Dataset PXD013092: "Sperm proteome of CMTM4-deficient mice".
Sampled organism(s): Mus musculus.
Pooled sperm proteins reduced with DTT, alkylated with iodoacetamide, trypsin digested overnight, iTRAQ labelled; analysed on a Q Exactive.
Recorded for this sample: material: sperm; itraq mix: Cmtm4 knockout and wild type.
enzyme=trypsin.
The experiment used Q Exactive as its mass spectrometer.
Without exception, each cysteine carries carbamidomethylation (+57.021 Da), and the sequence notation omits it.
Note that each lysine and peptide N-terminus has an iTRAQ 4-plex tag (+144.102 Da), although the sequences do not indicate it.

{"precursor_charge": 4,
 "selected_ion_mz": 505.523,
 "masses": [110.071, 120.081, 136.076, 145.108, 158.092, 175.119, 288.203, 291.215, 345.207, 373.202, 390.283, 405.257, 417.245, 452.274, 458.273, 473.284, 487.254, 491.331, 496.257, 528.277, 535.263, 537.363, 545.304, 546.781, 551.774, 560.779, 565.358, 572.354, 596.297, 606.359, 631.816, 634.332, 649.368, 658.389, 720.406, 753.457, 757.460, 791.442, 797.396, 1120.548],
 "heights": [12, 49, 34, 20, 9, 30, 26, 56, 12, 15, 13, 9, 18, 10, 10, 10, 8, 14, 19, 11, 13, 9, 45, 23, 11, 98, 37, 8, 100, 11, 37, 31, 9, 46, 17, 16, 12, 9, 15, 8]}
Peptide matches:
#1 SQRPSGFSEAAVLQEIR, 99%
Molecular formula: C84[13C]3H143N26[15N]O28
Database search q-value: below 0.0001
Protein's organism: Mus musculus
Assigned peaks: imm(F) 120.081 | intact tag 145.108 | y1-NH3 158.092 | y1 175.119 | y2 288.203 | y3 417.245 | b8-H2O++ 487.254 | b8++ 496.257 | y4-NH3 528.277 | y4 545.304 | b9-H2O++ 551.774 | b9++ 560.779 | b10++ 596.297 | b11++ 631.816 | y5 658.389 | y6 757.460 | b9 1120.548